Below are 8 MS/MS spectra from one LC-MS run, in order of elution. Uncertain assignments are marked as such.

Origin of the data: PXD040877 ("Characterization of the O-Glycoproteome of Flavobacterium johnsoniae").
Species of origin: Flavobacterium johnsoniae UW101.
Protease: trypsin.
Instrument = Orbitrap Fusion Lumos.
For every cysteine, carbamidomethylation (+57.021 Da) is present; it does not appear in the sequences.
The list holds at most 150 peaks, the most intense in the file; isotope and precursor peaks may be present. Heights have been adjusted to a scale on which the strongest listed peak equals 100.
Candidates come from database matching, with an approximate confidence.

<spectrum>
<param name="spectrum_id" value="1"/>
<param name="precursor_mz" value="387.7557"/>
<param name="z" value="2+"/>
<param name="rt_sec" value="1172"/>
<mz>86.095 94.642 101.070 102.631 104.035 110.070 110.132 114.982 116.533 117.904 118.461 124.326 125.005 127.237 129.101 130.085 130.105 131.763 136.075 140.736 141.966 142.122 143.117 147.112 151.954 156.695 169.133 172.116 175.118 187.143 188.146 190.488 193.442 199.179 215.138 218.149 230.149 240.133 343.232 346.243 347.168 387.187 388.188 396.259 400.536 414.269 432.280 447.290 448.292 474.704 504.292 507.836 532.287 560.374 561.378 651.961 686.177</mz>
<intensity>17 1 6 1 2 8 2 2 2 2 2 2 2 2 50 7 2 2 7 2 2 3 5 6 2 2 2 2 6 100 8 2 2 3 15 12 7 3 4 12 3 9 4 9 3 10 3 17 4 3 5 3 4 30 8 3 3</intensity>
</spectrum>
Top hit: TLLTKAK - probable
Bonds covered: 5 of 6 | Organism: Flavobacterium johnsoniae
Peak assignments: 86.10 -> imm. L/I; 129.10 -> y1-H2O; 130.09 -> y1-NH3; 130.11 -> y1-H2O M+1; 147.11 -> y1; 187.14 -> a2; 188.15 -> a2 M+1; 215.14 -> b2; 218.15 -> y2; 230.15 -> internal TK; 343.23 -> internal LTK; 346.24 -> y3; 414.27 -> internal LTKA; 447.29 -> y4; 448.29 -> y4 M+1; 560.37 -> y5; 561.38 -> y5 M+1

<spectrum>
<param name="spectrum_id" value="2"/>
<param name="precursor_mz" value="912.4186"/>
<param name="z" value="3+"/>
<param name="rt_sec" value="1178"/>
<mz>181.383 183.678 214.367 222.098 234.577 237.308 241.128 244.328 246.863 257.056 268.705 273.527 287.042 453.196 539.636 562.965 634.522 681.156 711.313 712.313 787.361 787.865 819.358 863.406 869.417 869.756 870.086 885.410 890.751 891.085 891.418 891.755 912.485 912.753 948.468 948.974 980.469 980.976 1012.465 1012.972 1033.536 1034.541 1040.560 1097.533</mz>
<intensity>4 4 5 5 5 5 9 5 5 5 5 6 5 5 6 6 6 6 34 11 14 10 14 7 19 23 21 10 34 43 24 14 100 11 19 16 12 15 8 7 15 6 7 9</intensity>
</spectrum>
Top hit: unknown

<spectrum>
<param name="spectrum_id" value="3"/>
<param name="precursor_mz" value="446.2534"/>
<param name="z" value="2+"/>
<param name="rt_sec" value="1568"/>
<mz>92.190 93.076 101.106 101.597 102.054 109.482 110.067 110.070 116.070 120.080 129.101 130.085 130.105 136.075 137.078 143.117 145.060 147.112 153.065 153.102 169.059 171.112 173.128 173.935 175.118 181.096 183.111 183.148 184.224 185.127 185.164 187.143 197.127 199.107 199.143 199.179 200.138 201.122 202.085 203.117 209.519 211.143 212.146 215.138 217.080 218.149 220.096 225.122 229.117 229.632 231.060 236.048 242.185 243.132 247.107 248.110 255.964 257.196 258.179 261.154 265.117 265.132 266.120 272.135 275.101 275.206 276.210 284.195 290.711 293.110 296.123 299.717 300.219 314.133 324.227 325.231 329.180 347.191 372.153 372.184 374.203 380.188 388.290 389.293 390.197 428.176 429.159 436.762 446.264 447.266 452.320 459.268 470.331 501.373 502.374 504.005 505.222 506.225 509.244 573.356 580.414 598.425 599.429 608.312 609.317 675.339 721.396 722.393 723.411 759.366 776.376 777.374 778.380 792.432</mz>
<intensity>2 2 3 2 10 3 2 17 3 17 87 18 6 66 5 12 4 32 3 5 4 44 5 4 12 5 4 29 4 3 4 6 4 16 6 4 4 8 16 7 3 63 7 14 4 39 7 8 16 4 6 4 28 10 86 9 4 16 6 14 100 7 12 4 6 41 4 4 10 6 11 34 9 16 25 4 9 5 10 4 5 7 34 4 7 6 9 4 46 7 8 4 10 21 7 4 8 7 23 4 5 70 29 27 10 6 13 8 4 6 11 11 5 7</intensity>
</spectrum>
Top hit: VAIVGYNR - likely
Peak assignments: 136.08 -> imm. Y; 137.08 -> imm. Y M+1; 143.12 -> a2; 153.10 -> b2-H2O; 171.11 -> b2; 175.12 -> y1; 272.14 -> y2-NH3; 284.20 -> b3; 509.24 -> y4; 608.31 -> y5; 609.32 -> y5 M+1; 721.40 -> y6; 722.39 -> y6 M+1; 792.43 -> y7

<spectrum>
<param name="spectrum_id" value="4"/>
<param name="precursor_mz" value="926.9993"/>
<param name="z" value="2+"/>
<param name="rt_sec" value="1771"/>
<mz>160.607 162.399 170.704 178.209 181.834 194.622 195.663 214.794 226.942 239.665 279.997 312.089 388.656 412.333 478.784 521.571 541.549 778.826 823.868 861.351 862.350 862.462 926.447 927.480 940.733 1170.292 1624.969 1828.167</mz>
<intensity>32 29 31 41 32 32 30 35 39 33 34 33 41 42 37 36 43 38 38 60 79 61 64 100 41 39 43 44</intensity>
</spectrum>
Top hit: no reliable match

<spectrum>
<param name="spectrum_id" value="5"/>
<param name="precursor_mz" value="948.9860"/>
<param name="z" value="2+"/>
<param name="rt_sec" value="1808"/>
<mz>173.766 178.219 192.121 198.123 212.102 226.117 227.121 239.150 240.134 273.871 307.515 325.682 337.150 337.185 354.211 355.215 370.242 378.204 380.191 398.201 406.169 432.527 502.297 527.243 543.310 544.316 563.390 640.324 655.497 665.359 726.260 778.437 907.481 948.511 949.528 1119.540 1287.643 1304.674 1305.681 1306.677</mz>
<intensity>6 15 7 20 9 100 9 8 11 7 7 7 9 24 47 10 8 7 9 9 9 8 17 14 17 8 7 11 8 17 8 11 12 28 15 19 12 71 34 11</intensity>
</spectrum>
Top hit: unassigned

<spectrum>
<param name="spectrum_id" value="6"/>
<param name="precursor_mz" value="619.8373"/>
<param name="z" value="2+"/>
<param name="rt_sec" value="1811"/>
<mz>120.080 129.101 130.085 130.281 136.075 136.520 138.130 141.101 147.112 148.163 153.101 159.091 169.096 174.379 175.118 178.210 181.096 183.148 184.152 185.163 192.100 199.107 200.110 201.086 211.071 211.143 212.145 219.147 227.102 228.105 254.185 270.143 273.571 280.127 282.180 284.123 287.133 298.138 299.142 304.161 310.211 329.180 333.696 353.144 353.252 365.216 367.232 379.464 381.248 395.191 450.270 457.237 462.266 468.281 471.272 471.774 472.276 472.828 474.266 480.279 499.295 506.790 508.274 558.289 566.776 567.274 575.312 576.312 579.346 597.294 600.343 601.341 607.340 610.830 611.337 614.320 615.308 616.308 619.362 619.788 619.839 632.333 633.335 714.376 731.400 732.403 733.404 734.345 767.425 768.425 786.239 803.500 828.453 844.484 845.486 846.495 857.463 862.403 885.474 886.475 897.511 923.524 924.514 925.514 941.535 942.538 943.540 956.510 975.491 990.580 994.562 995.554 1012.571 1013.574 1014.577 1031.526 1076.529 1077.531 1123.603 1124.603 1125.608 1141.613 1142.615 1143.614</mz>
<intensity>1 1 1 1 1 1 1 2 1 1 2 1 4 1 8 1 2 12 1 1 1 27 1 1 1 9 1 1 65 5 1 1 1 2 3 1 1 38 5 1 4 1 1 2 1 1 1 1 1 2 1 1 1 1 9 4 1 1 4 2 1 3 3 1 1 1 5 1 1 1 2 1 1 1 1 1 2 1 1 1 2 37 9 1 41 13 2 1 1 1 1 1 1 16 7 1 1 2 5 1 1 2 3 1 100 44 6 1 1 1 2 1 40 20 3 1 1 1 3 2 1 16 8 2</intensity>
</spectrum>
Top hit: unassigned

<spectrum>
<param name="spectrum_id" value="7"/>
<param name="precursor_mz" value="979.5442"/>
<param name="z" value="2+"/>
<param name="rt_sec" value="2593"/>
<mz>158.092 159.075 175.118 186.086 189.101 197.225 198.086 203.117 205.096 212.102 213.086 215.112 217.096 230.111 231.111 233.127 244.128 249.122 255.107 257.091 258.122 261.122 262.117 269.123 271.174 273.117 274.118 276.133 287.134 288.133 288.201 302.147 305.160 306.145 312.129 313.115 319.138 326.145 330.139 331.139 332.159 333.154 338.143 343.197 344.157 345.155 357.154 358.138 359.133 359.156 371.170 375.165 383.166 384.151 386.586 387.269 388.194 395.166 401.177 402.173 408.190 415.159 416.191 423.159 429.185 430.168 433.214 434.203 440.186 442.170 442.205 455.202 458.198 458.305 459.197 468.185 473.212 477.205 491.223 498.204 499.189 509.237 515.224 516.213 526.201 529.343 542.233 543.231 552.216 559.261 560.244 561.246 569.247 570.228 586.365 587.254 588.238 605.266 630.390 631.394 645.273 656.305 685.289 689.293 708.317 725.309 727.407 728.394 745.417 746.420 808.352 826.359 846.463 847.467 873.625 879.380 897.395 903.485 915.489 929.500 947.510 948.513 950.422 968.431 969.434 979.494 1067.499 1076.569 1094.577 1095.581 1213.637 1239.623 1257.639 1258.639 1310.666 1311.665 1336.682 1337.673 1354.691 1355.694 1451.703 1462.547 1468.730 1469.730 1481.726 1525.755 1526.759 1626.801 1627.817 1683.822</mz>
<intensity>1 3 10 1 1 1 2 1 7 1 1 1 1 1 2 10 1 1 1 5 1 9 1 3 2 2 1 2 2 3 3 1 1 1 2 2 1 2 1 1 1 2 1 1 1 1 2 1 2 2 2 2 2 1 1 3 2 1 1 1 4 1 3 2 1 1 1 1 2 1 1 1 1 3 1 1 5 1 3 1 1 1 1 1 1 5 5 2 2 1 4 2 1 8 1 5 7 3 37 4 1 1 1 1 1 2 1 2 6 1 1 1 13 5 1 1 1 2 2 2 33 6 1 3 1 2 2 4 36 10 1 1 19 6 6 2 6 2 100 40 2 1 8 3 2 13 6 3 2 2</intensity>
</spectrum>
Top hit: unidentified

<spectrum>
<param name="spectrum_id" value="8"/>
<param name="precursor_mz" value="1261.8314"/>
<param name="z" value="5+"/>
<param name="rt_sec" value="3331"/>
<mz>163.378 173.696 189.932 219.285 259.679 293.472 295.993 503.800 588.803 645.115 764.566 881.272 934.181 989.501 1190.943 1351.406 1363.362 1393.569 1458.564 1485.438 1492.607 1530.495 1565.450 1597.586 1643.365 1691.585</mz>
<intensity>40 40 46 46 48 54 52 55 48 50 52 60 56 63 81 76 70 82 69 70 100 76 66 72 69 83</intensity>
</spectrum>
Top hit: none found